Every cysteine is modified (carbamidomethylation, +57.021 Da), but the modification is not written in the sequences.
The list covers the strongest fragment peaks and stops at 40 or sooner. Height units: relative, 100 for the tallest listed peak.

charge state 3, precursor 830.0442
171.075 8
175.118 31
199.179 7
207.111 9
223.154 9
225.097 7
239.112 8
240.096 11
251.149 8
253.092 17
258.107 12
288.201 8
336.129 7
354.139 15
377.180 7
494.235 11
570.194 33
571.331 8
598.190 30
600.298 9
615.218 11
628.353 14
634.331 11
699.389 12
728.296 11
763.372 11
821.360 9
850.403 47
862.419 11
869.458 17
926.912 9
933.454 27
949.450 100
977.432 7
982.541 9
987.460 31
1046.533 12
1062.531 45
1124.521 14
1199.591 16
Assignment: TSSFLTHDVFNN[+0.9840]HHSESQLMR
Reliability: 50%
Other contenders: TSSFLTHDVFN[+0.9840]NHHSESQLMR (30%)
The fragments leave the site open.
Neutral mass: 2487.111 Da
Fragment ions (best match): b2-H2O = 171.08; y1 = 175.12; b3-H2O = 258.11; int(THD-H2O) = 336.13; int(THD) = 354.14; y8++ = 494.24; y5 = 634.33; y6 = 763.37; y7 = 850.40; y8 = 987.46; y9 = 1124.52

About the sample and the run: The sample was sourced from Flavobacterium johnsoniae UW101. Experimental condition: strain: UW101; material: soluble fraction; extract: SDS-PAGE gel bands, trypsin digest. Proteolysis was carried out with trypsin. The spectra were recorded on Orbitrap Fusion Lumos.